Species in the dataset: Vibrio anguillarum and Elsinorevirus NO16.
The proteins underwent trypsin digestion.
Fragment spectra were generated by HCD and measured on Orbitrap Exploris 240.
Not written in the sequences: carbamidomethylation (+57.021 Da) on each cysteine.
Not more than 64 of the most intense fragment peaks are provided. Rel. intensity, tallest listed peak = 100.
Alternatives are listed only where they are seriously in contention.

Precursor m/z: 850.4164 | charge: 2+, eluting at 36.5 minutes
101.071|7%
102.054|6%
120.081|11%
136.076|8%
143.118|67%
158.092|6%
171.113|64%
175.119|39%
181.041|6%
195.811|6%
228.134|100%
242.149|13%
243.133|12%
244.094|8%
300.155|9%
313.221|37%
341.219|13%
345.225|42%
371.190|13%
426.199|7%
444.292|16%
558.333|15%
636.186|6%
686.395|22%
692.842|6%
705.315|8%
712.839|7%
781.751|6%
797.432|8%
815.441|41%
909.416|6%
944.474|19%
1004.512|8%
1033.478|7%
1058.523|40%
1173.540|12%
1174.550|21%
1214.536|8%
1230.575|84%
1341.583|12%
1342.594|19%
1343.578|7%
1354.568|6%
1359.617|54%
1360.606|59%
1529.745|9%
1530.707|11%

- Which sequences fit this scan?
  1) VAGLEGDNEEQNVGIR (very high)

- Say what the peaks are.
  101.071 -> imm. Q | 102.054 -> imm. E | 143.118 -> a2 | 158.092 -> y1-NH3 | 171.113 -> b2 | 175.119 -> y1 | 228.134 -> b3 | 242.149 -> int(AGL) | 243.133 -> int(LE) | 244.094 -> int(NE) | 300.155 -> int(GLE) | 313.221 -> a4 | 341.219 -> b4 | 345.225 -> y3 | 371.190 -> int(AGLE) | 444.292 -> y4 | 558.333 -> y5 | 686.395 -> y6 | 797.432 -> y7-H2O | 815.441 -> y7 | 944.474 -> y8 | 1058.523 -> y9 | 1173.540 -> y10 | 1230.575 -> y11 | 1342.594 -> y12-NH3 | 1359.617 -> y12

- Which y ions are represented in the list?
  y1, y3, y4, y5, y6, y7, y8, y9, y10, y11 and y12.